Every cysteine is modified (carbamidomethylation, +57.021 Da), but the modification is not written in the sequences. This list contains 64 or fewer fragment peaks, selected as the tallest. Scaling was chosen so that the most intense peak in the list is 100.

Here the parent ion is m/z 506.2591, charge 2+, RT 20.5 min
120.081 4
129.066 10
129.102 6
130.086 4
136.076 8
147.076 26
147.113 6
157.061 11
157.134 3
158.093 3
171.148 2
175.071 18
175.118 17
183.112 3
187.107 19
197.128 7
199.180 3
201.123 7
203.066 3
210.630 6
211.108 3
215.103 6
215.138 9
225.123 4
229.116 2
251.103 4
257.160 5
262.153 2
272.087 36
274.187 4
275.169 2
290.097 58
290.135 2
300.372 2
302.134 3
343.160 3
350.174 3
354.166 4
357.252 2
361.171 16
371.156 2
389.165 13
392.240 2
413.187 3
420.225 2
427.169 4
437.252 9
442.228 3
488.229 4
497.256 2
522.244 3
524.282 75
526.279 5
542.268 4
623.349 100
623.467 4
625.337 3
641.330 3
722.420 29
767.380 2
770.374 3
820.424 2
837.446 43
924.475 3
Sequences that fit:
1) SSDVVSYVR (99%)
Theoretical neutral mass: 1010.5033 Da; Precursor mass error: +0.4 ppm; Backbone bonds with an ion: 8 of 8; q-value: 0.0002; Measured neutral mass: 1010.504 Da; Order taken from the database: none
Assignments: 136.08: imm Y; 147.08: a2; 157.06: b2-H2O; 158.09: y1-NH3; 175.07: b2; 175.12: y1; 187.11: VS internal; 203.07: SD internal; 215.10: DV internal; 251.10: SY internal; 257.16: y2-NH3; 272.09: b3-H2O; 274.19: y2; 290.10: b3; 302.13: SDV internal; 361.17: a4; 371.16: b4-H2O; 389.17: b4; 420.23: y3-NH3; 437.25: y3; 488.23: b5; 497.26: precursor-H2O(2+); 524.28: y4; 623.35: y5; 722.42: y6; 820.42: y7-NH3; 837.45: y7; 924.48: y8

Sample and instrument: The specimen is from Arabidopsis thaliana. Experimental condition: strain: Col-0; genotype: wild type; material: thylakoid stroma lamellae fraction. Peptides were generated by digestion with trypsin. MS instrument: Q Exactive | fragmentation: HCD.